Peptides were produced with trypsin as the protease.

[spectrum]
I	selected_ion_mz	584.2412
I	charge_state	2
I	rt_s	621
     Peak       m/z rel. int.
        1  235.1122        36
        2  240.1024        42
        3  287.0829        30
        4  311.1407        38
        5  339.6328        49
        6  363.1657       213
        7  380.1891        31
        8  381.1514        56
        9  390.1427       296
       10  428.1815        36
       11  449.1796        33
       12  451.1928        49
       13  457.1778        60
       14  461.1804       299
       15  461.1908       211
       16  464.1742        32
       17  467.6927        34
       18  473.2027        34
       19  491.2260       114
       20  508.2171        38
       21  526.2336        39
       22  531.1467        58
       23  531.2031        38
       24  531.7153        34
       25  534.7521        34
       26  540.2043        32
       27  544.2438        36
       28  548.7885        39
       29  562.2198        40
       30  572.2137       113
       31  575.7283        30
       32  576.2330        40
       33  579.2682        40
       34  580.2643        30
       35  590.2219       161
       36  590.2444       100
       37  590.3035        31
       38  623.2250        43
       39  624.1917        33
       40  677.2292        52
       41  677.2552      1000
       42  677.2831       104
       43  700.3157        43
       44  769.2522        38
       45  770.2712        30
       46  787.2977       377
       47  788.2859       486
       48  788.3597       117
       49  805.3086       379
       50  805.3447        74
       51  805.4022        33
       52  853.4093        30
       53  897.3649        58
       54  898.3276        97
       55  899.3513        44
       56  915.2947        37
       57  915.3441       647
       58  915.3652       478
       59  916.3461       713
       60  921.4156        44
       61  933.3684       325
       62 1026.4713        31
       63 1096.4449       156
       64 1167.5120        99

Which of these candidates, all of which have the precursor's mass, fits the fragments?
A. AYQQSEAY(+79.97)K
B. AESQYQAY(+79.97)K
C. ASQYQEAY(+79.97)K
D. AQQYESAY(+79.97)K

Candidate A.

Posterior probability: 99%
Assigned peaks: 235.1122 b2 | 363.1657 b3 | 390.1427 y2 | 461.1804 y3 | 473.2027 int(QQSE) | 491.2260 b4 | 531.1467 int(SEAY(+79.97)) | 540.2043 y8-NH3²⁺ | 572.2137 y4-H2O | 575.7283 p-NH3²⁺ | 576.2330 p-NH3²⁺ 13C | 590.2219 y4 | 677.2552 y5 | 787.2977 y6-H2O | 788.2859 y6-NH3 | 805.3086 y6 | 915.3652 y7-H2O | 916.3461 y7-NH3 | 933.3684 y7 | 1096.4449 y8